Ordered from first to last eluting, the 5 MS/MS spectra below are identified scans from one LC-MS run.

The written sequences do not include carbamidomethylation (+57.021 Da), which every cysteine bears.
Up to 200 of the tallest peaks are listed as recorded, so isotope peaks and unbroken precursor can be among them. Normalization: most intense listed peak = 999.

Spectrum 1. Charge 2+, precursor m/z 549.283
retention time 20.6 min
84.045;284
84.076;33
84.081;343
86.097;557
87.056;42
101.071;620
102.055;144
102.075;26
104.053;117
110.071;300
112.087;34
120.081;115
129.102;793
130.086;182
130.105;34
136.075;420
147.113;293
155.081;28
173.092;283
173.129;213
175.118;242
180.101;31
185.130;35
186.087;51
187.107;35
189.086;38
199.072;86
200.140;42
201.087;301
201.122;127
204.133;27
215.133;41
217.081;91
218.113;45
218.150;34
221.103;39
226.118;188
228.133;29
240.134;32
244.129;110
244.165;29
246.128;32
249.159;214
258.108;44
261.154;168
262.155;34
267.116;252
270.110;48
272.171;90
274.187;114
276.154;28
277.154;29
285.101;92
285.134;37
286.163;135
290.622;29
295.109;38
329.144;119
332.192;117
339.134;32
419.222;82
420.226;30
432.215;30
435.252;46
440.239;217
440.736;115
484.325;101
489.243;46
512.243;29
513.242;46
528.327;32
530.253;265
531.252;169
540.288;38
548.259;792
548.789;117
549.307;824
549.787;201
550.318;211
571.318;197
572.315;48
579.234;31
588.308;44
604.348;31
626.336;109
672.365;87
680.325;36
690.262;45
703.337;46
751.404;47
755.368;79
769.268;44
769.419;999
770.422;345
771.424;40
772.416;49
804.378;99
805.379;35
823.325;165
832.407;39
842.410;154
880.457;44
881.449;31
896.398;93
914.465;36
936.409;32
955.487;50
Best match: AEQPTPAEVR 0.99
Modifications: none
Elemental formula: C46H76N14O17
Calculated monoisotopic mass: 1096.5513 Da
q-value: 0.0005
Peak labels: y1 at 175.12 | y2 at 274.19 | y5 at 571.32 | y5(2+) at 286.16 | y6 at 672.37 | y7 at 769.42 | b2 at 201.09 | b3 at 329.14 | y5-H2O(2+) at 277.15 | y7-H2O at 751.40 | y8-NH3 at 880.46 | y8-H2O(2+) at 440.24 | a2 at 173.09 | imm. E-H2O at 84.05 | imm. Q at 101.07 | imm. E at 102.06 | imm. R-NH3 at 112.09 | imm. Q M+1 at 102.08 | y8-H2O(2+) M+1 at 440.74 | y7 M+1 at 770.42 | y7 M+2 at 771.42
Probable co-eluting peptide: M(ox)HNYQLSESNHLR (3+, m/z 548.92): b2 at 285.10 | y5 at 626.34 | b5 at 690.26 | y7 at 842.41 | y8 at 955.49

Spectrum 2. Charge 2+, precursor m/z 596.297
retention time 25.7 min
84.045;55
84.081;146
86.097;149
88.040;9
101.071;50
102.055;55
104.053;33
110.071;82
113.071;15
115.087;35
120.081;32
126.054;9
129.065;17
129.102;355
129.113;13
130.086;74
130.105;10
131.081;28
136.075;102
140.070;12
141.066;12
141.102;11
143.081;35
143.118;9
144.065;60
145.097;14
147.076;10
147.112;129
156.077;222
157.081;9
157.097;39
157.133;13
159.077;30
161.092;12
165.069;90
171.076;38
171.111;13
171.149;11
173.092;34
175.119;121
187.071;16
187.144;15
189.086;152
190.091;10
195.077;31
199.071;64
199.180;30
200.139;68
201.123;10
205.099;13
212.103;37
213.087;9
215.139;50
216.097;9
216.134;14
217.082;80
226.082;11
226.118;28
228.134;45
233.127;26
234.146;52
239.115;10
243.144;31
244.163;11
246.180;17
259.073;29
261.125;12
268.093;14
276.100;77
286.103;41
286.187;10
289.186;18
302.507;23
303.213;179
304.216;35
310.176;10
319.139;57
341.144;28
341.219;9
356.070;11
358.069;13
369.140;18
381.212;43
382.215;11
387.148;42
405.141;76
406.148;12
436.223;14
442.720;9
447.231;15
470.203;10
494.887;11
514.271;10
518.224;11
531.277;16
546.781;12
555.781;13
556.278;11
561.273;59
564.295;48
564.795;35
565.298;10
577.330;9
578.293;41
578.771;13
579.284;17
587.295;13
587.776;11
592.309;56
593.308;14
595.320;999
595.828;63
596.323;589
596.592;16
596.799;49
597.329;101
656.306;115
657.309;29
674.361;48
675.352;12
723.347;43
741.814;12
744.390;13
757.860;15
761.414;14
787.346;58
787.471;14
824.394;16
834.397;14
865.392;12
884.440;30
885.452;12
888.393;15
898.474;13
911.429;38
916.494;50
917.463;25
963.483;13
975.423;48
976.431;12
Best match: M(ox)QELLNKYH 0.99
Modifications: oxidation on M1
Elemental formula: C52H82N14O16S
Calculated monoisotopic mass: 1190.5754 Da
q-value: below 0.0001
Peak labels: y1 at 156.08 | y2 at 319.14 | y3 at 447.23 | y4 at 561.27 | y5 at 674.36 | y7 at 916.49 | b2 at 276.10 | b3 at 405.14 | b4 at 518.22 | y7-H2O at 898.47 | y8-NH3(2+) at 514.27 | b2-CH4SO at 212.10 | b2-NH3 at 259.07 | b3-CH4SO at 341.14 | precursor-CH4SO(2+) at 564.30 | precursor-H2O(2+) at 587.30 | precursor-NH3(2+) at 587.78 | LLN internal at 341.22 | imm. E-H2O at 84.05 | imm. K-NH3 at 84.08 | imm. L/I at 86.10 | imm. Q at 101.07 | imm. E at 102.06 | imm. M at 104.05 | imm. H at 110.07 | imm. Y at 136.08 | y1 M+1 at 157.08 | b3 M+1 at 406.15 | precursor-CH4SO(2+) M+1 at 564.80 | precursor-CH4SO(2+) M+2 at 565.30

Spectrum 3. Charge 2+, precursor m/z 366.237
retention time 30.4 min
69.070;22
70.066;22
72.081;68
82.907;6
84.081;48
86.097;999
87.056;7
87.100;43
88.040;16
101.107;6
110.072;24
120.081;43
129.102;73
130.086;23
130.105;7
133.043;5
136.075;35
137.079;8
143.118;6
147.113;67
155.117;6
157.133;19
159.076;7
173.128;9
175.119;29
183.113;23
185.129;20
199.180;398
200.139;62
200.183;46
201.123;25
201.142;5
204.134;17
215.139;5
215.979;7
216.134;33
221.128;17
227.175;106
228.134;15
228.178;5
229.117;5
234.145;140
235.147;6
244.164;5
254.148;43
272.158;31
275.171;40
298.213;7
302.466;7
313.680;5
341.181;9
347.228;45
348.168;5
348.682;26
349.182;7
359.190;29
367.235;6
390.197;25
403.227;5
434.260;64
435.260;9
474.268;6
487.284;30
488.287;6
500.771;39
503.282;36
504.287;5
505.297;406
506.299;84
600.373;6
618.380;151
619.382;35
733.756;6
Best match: ILASLSK 0.99
Modifications: none
Elemental formula: C33H62N8O10
Calculated monoisotopic mass: 730.4589 Da
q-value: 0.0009
Peak labels: y1 at 147.11 | y2 at 234.15 | y3 at 347.23 | y4 at 434.26 | y5 at 505.30 | y6 at 618.38 | b2 at 227.18 | b3 at 298.21 | y1-H2O at 129.10 | y1-NH3 at 130.09 | y2-H2O at 216.13 | y5-H2O at 487.28 | y6-H2O at 600.37 | a2 at 199.18 | LA-CO internal at 157.13 | AS internal at 159.08 | SL-CO internal at 173.13 | SL-H2O internal at 183.11 | LA internal at 185.13 | SL internal at 201.12 | LAS-H2O internal at 254.15 | LAS internal at 272.16 | ASLS internal at 359.19 | imm. K-NH3 at 84.08 | imm. L/I at 86.10 | imm. K at 101.11 | imm. L/I M+1 at 87.10 | y1-H2O M+1 at 130.11 | a2 M+1 at 200.18 | b2 M+1 at 228.18 | y2 M+1 at 235.15 | y4 M+1 at 435.26 | y5-H2O M+1 at 488.29 | y5 M+1 at 506.30 | y6 M+1 at 619.38

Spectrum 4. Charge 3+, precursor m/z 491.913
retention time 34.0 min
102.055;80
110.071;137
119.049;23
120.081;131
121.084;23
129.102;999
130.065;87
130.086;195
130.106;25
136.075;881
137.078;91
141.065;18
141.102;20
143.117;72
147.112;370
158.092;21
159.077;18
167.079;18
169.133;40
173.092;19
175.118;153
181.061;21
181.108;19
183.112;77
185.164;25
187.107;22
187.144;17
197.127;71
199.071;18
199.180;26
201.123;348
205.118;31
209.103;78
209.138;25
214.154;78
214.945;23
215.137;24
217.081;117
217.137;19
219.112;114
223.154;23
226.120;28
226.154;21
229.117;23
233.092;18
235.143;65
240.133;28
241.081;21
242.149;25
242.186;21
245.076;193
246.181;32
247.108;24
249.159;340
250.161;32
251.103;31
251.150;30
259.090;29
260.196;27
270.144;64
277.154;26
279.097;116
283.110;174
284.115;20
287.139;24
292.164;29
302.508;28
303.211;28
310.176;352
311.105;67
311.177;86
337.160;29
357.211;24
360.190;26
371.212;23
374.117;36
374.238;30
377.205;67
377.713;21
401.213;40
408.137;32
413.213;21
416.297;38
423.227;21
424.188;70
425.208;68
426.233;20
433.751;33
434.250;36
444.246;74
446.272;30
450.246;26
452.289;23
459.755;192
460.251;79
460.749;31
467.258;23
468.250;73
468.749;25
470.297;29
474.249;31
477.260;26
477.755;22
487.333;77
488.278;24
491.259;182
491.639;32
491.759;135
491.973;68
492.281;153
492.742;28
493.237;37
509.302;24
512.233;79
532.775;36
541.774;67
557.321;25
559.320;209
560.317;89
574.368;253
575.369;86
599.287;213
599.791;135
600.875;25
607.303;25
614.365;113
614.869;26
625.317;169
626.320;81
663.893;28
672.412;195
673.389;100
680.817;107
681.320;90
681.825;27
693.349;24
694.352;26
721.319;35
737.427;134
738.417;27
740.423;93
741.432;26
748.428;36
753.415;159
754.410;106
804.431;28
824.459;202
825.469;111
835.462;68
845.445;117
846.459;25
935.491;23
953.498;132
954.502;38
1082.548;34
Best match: LYDEESYSAIRK 0.99
Modifications: none
Elemental formula: C65H100N16O23
Calculated monoisotopic mass: 1472.7147 Da
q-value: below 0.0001
Peak labels: y1 at 147.11 | y2 at 303.21 | y3 at 416.30 | y4 at 487.33 | y5 at 574.37 | y6 at 737.43 | y7 at 824.46 | y8 at 953.50 | y8(2+) at 477.26 | y9 at 1082.55 | y9(2+) at 541.77 | y10(2+) at 599.29 | y11(2+) at 680.82 | b2 at 277.15 | y1-H2O at 129.10 | y1-NH3 at 130.09 | y8-H2O at 935.49 | y8-H2O(2+) at 468.25 | y9-H2O(2+) at 532.78 | a2 at 249.16 | DEE internal at 374.12 | YDE internal at 408.14 | imm. E at 102.06 | imm. Y at 136.08 | y1-H2O M+1 at 130.11 | imm. Y M+1 at 137.08 | a2 M+1 at 250.16 | y8-H2O(2+) M+1 at 468.75 | y5 M+1 at 575.37 | y10(2+) M+1 at 599.79 | y11(2+) M+1 at 681.32 | y11(2+) M+2 at 681.83 | y7 M+1 at 825.47 | y8 M+1 at 954.50

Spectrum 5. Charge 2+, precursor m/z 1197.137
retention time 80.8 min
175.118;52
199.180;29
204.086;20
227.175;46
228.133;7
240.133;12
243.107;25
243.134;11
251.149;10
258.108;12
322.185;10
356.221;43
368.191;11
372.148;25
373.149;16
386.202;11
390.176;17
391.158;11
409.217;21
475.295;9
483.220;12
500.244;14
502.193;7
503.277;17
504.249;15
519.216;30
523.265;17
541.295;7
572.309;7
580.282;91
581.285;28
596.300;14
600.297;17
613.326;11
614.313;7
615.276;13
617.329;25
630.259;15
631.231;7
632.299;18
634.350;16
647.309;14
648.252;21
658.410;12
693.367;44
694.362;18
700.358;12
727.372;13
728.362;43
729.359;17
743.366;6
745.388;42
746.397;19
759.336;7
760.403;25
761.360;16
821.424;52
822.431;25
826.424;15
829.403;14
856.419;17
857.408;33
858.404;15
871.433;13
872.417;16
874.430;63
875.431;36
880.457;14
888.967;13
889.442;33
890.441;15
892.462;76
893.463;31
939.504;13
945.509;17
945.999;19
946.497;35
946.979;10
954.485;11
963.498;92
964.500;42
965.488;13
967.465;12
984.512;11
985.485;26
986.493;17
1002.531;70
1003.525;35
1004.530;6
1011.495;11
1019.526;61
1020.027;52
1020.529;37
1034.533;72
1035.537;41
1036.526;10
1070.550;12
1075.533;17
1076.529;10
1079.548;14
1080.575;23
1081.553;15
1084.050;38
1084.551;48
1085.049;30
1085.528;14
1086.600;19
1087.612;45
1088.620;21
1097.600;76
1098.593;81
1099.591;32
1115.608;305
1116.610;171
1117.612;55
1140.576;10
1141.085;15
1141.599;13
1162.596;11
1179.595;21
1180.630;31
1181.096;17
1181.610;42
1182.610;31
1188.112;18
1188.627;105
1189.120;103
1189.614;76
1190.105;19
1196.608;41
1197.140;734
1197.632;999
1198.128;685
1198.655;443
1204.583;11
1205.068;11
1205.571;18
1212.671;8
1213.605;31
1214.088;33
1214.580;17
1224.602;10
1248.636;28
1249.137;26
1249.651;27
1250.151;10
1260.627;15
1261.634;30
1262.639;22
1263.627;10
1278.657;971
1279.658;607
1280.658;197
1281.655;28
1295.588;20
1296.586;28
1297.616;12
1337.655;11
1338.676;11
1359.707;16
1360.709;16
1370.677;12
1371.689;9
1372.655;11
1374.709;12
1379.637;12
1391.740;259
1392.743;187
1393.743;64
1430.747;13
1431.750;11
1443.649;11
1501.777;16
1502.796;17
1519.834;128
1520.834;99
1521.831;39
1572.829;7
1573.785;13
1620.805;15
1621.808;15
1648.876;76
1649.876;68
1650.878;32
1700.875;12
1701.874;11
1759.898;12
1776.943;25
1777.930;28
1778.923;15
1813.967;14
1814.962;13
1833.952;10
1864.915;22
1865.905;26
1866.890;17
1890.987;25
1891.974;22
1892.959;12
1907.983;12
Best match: LLEFNQEKLPFAAAQIGNSFR 0.99
Modifications: none
Elemental formula: C110H169N29O31
Calculated monoisotopic mass: 2392.2539 Da
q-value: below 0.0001
Peak labels: y1 at 175.12 | y2 at 322.19 | y3 at 409.22 | y4 at 523.27 | y5 at 580.28 | y6 at 693.37 | y7 at 821.42 | y8 at 892.46 | y9 at 963.50 | y10 at 1034.53 | y11 at 1181.61 | y12 at 1278.66 | y13 at 1391.74 | y14 at 1519.83 | y15 at 1648.88 | y16 at 1776.94 | y16(2+) at 888.97 | y17 at 1890.99 | y18(2+) at 1019.53 | y19(2+) at 1084.05 | y20(2+) at 1140.58 | b2 at 227.18 | b3 at 356.22 | b5 at 617.33 | b6 at 745.39 | b7 at 874.43 | b8 at 1002.53 | b9 at 1115.61 | b10 at 1212.67 | b12 at 1430.75 | b14 at 1572.83 | b15 at 1700.88 | b16 at 1813.97 | b19(2+) at 1036.53 | y12-H2O at 1260.63 | y12-NH3 at 1261.63 | y13-NH3 at 1374.71 | y14-NH3 at 1502.80 | y16-NH3 at 1759.90 | y16-NH3(2+) at 880.46 | y19-NH3(2+) at 1075.53 | b5-NH3 at 600.30 | b6-H2O at 727.37 | b6-NH3 at 728.36 | b7-H2O at 856.42 | b7-NH3 at 857.41 | b8-H2O at 984.51 | b8-NH3 at 985.49 | b9-H2O at 1097.60 | b9-NH3 at 1098.59 | a2 at 199.18 | a9 at 1087.61 | precursor-H2O(2+) at 1188.11 | precursor-NH3(2+) at 1188.63 | precursor(2+) at 1197.14 | NQ internal at 243.11 | LE internal at 243.13 | QE internal at 258.11 | QEK-H2O internal at 368.19 | NQE internal at 372.15 | EFN-H2O internal at 373.15 | QEK internal at 386.20 | FNQ internal at 390.18 | EFN internal at 391.16 | NQEK internal at 500.24 | EFNQ internal at 519.22 | y5 M+1 at 581.29 | b6-NH3 M+1 at 729.36 | b6 M+1 at 746.40 | y7 M+1 at 822.43 | b7-NH3 M+1 at 858.40 | b7 M+1 at 875.43 | y8 M+1 at 893.46 | y9 M+1 at 964.50 | b8-NH3 M+1 at 986.49 | y18(2+) M+1 at 1020.03 | y18(2+) M+2 at 1020.53 | y10 M+1 at 1035.54 | y19(2+) M+1 at 1084.55 | y19(2+) M+2 at 1085.05 | a9 M+1 at 1088.62 | b9-NH3 M+1 at 1099.59 | b9 M+1 at 1116.61 | b9 M+2 at 1117.61 | y20(2+) M+1 at 1141.09 | y11 M+1 at 1182.61 | precursor-NH3(2+) M+1 at 1189.12 | precursor-NH3(2+) M+2 at 1189.61 | precursor(2+) M+1 at 1197.63 | precursor(2+) M+2 at 1198.13 | y12-NH3 M+1 at 1262.64 | y12 M+1 at 1279.66 | y12 M+2 at 1280.66 | y12 M+3 at 1281.66 | y13 M+1 at 1392.74 | y13 M+2 at 1393.74 | b12 M+1 at 1431.75 | y14 M+1 at 1520.83 | y14 M+2 at 1521.83 | y15 M+1 at 1649.88 | y15 M+2 at 1650.88 | b15 M+1 at 1701.87 | b16 M+1 at 1814.96

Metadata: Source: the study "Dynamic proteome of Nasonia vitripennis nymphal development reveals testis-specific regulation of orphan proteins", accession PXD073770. The sample was sourced from Nasonia vitripennis. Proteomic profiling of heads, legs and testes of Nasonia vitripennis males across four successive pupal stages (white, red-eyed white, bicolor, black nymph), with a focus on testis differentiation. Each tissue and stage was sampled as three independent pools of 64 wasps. The protein sample was treated with trypsin for digestion. MS instrument: Q Exactive HF.